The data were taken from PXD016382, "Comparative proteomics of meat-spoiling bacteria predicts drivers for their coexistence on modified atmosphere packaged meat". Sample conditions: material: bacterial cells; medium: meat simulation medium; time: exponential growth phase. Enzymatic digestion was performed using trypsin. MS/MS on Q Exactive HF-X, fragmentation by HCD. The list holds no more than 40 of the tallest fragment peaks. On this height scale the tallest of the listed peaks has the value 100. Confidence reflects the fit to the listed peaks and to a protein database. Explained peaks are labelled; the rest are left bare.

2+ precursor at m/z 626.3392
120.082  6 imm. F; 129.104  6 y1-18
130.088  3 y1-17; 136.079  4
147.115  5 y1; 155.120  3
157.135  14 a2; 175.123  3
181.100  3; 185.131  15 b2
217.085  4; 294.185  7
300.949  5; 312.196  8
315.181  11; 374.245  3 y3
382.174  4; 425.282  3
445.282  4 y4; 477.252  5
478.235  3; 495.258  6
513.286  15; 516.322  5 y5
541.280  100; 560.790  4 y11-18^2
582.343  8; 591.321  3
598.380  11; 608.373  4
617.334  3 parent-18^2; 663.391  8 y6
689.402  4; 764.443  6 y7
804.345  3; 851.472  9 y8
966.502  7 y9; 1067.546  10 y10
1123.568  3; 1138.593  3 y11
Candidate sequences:
* LATDSTFAANIK, probability 0.99
Theoretical neutral mass: 1250.6507 Da
Error: +10.5 ppm
Cleavages seen: 10 of 11
Neutral mass: 1250.664 Da
Order not shown by the fragments: N10-I11